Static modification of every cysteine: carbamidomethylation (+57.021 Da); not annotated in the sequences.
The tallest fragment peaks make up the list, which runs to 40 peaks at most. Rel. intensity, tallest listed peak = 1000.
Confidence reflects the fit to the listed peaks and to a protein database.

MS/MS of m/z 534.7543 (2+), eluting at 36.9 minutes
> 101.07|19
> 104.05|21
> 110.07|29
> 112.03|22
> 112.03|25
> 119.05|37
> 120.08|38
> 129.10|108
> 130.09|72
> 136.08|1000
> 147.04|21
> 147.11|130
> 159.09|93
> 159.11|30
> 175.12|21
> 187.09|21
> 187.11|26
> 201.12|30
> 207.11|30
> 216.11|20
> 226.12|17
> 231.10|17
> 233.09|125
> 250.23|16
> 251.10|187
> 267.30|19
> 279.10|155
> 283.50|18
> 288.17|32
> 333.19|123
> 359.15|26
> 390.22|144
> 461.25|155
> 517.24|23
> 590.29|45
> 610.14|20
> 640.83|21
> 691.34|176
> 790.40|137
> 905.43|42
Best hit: YDVTEAGWK
Probability: 0.99
Lower-ranked matches: none close
Molecular formula: C49H69N11O16 | Precursor error: +1.6 ppm | Explained intensity: 80% | Bonds covered: 8 of 8
Annotated peaks: 147.11 y1, 333.19 y2, 390.22 y3, 461.25 y4, 590.29 y5, 691.34 y6, 790.40 y7, 905.43 y8, 279.10 b2, 129.10 y1-H2O, 130.09 y1-NH3, 251.10 a2, 201.12 int. VT, 231.10 int. TE, 359.15 int. TEAG, 136.08 immonium Y, 159.09 immonium W

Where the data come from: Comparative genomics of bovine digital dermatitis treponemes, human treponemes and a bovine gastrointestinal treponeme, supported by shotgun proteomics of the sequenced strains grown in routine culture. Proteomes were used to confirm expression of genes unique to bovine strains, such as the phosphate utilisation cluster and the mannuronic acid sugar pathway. Conditions of this sample: organism: Treponema pedis; material: cell pellet. Protein digestion was performed with trypsin. MS used: Q Exactive.